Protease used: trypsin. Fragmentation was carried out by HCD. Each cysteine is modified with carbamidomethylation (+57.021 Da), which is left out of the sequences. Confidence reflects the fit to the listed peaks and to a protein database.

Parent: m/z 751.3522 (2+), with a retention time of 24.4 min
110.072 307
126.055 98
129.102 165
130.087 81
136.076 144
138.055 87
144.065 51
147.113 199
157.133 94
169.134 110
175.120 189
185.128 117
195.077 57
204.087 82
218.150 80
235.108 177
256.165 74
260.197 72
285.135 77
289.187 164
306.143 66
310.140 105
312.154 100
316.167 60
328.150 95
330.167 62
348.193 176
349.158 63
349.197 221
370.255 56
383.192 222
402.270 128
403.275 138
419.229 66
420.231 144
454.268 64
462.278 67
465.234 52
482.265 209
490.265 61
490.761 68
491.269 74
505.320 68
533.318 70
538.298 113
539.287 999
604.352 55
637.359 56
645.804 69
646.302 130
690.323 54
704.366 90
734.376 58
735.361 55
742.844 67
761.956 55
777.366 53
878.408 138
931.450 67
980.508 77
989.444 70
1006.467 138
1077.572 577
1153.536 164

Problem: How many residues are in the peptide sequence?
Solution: 13 residues long.

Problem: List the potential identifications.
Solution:
1. PNHFQTSAGNCLR, probability 99%

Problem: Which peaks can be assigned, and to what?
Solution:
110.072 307 immonium H
126.055 98 unassigned
129.102 165 unassigned
130.087 81 unassigned
136.076 144 unassigned
138.055 87 unassigned
144.065 51 unassigned
147.113 199 unassigned
157.133 94 unassigned
169.134 110 unassigned
175.120 189 y1
185.128 117 unassigned
195.077 57 b2-NH3
204.087 82 unassigned
218.150 80 unassigned
235.108 177 unassigned
256.165 74 unassigned
260.197 72 unassigned
285.135 77 unassigned
289.187 164 unassigned
306.143 66 unassigned
310.140 105 unassigned
312.154 100 unassigned
316.167 60 unassigned
328.150 95 unassigned
330.167 62 unassigned
348.193 176 unassigned
349.158 63 b3
349.197 221 unassigned
370.255 56 unassigned
383.192 222 unassigned
402.270 128 unassigned
403.275 138 unassigned
419.229 66 unassigned
420.231 144 unassigned
454.268 64 unassigned
462.278 67 unassigned
465.234 52 unassigned
482.265 209 unassigned
490.265 61 unassigned
490.761 68 unassigned
491.269 74 unassigned
505.320 68 unassigned
533.318 70 unassigned
538.298 113 unassigned
539.287 999 unassigned
604.352 55 unassigned
637.359 56 unassigned
645.804 69 y11^2
646.302 130 unassigned
690.323 54 y6
704.366 90 unassigned
734.376 58 unassigned
735.361 55 unassigned
742.844 67 prec-NH3^2
761.956 55 unassigned
777.366 53 y7
878.408 138 y8
931.450 67 unassigned
980.508 77 unassigned
989.444 70 y9-NH3
1006.467 138 y9
1077.572 577 unassigned
1153.536 164 y10

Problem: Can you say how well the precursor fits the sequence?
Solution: Calc. m/z 751.3519, error +0.4 ppm.

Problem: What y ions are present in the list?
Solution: y1, y6, y7, y8, y9, y10 and y11.

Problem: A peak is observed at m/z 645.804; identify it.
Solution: m/z 645.804 represents y11^2, namely the last 11 residues (HFQTSAGNCLR), charge 2+.

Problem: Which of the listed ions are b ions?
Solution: b3.